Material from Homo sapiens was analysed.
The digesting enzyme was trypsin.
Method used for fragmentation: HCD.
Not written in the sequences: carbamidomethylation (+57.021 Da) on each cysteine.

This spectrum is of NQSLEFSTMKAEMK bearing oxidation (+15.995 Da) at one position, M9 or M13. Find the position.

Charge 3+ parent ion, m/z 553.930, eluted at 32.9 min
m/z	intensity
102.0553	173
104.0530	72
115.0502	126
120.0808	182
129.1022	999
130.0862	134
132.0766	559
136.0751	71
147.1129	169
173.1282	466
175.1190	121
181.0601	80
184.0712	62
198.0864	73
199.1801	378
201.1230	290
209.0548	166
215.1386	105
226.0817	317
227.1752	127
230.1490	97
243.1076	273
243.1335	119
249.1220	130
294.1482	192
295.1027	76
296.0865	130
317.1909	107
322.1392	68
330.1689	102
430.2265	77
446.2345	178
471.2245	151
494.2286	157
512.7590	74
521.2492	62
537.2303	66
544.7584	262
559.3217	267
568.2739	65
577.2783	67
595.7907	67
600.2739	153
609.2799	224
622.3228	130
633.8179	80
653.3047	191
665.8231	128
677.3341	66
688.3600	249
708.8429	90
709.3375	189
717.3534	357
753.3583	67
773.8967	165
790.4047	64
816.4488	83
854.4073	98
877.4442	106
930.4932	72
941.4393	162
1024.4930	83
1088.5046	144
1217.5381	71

M13 is the modified position, so the peptide reads NQSLEFSTMKAEM[Oxidation]K. A fit to y2+ at 294.1482, y4+ at 494.2286 and y5+ at 622.3228 is obtained with M13 and not with M9.

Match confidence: very strong, 99%
Labelled peaks: 102.0553: E immonium | 104.0530: M immonium | 120.0808: F immonium | 129.1022: y1-H2O+ | 130.0862: y1-NH3+ | 147.1129: y1+ | 226.0817: b2-NH3+ | 230.1490: y2-CH4SO+ | 243.1076: b2+ | 294.1482: y2+ | 430.2265: y4-CH4SO+ | 471.2245: y8++ | 494.2286: y4+ | 512.7590: y9-CH4SO++ | 544.7584: y9++ | 577.2783: y10-CH4SO++ | 600.2739: y10-H2O++ | 609.2799: y10++ | 622.3228: y5+ | 633.8179: y11-CH4SO++ | 665.8231: y11++ | 677.3341: y12-CH4SO++ | 709.3375: y12++ | 753.3583: y6+ | 854.4073: y7+ | 877.4442: y8-CH4SO+ | 941.4393: y8+ | 1088.5046: y9+ | 1217.5381: y10+